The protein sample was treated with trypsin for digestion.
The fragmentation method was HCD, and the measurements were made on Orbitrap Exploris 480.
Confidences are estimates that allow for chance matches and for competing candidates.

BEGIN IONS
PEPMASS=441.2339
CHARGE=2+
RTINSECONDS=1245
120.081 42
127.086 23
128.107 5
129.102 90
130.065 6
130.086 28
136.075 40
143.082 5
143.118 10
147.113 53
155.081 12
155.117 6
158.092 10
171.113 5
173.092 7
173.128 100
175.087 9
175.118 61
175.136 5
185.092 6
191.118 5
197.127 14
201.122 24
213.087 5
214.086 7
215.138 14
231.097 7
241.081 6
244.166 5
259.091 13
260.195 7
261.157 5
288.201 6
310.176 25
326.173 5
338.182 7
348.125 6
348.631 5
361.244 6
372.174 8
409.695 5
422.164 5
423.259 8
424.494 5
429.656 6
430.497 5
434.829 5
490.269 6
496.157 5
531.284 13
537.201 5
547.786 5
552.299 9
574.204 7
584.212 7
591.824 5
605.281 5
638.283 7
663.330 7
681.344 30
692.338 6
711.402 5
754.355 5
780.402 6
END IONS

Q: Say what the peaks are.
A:
- y1-H2O, 129.102
- y1-NH3, 130.086
- immonium Y, 136.075
- y1, 147.113
- a2, 173.128
- b2, 201.122
- y2, 310.176
- internal EEI, 372.174
- y3, 423.259
- y4, 552.299
- y5-H2O, 663.330
- y5, 681.344
- y6, 780.402

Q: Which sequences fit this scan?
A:
  TVEEIYK (confidence 99%)

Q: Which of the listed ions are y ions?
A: y1, y2, y3, y4, y5 and y6.

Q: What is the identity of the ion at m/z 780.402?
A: mz=780.402; ion=y6; description=the last 6 residues (VEEIYK), charge 1+

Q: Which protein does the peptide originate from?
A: Glutamate--glyoxylate aminotransferase 2 (GGAT2, Q9S7E9), residues 313 to 319 (shared; other genes: 2).

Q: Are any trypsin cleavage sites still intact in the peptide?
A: No, none.